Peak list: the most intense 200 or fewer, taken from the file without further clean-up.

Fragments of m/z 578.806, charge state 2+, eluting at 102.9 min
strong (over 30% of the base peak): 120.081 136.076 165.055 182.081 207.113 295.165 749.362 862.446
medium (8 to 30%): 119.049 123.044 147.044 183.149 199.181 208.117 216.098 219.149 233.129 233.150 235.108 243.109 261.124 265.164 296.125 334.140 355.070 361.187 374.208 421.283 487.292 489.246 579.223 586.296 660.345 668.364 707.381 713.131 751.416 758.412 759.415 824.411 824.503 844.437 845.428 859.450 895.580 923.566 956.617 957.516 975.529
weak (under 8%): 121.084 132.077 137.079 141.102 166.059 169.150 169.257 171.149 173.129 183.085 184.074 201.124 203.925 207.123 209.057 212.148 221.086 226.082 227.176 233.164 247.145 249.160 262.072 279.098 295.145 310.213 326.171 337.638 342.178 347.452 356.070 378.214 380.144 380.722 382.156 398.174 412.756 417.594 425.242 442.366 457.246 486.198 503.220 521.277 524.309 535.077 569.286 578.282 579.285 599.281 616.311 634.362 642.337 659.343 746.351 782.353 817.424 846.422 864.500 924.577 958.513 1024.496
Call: FVNQPYLLY
Est. probability: 0.99
Could also be: none in contention
Formula: C58H81N11O14
Monoisotopic mass: 1155.5964 Da
Bond coverage: 7 of 8
Species: Homo sapiens
Measured neutral mass: 1155.597 Da
Peak annotations: 120.081 is immonium F, 121.084 is immonium F iso1, 136.076 is immonium Y, 137.079 is immonium Y iso1, 182.081 is y1, 183.085 is y1 iso1, 199.181 is internal LL-CO, 219.149 is a2, 227.176 is internal LL, 233.129 is internal PY-CO, 243.109 is internal NQ, 247.145 is b2, 261.124 is internal PY, 295.165 is y2, 342.178 is internal VNQ, 361.187 is b3, 374.208 is internal PYL, 487.292 is internal PYLL, 489.246 is b4, 586.296 is b5, 668.364 is y5, 749.362 is b6, 844.437 is b7-H2O, 862.446 is b7, 957.516 is b8-H2O, 958.513 is b8-H2O iso1, 975.529 is b8

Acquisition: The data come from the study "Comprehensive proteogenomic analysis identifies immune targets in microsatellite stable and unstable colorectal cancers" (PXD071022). Sample source (organism): Homo sapiens. Sample details: material: primary tumor tissue (colon); clinical group: gastrointestinal stromal tumor; extract: HLA class I peptides (W6/32 immunoprecipitation). Take into account that no protease digestion was applied to these peptides. For these measurements the instrument was Orbitrap Ascend.